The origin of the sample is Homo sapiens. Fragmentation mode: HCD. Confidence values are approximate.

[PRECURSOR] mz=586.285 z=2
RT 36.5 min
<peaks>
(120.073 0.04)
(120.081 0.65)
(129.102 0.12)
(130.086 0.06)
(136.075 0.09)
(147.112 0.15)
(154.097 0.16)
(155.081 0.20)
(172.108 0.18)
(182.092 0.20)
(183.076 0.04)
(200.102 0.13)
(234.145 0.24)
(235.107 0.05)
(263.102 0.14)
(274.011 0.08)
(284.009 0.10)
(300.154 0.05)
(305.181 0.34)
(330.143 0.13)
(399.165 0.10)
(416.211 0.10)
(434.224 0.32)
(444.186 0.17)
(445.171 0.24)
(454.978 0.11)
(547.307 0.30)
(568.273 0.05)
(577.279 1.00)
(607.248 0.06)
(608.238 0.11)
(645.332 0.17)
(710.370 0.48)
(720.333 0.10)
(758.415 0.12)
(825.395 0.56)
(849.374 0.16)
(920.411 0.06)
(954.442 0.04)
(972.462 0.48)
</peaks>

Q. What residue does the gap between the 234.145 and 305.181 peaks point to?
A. A residue mass of 71.037, that of alanine (A), matches the observed gap of 71.036.

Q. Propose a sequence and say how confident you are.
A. QAFDYLEASK
Probability: 0.99
Other possibilities: none

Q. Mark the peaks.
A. y1 at 147.112 | y2 at 234.145 | y3 at 305.181 | y4 at 434.224 | y5 at 547.307 | y6 at 710.370 | y7 at 825.395 | y8 at 972.462 | b2 at 200.102 | y1-H2O at 129.102 | y1-NH3 at 130.086 | y4-H2O at 416.211 | b2-H2O at 182.092 | b2-NH3 at 183.076 | b3-NH3 at 330.143 | b4-H2O at 444.186 | b4-NH3 at 445.171 | b5-H2O at 607.248 | b5-NH3 at 608.238 | b6-H2O at 720.333 | b7-H2O at 849.374 | b8-H2O at 920.411 | a2 at 172.108 | parent-H2O++ at 577.279 | int. FD-CO at 235.107 | int. FD at 263.102 | imm. F at 120.081 | imm. Y at 136.075

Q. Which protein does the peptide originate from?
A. Tetraspanin-33 (TSPAN33, Q86UF1), residues 208 to 217.

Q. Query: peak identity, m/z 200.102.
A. m/z 200.102 represents b2, namely the first 2 residues (QA), charge 1+.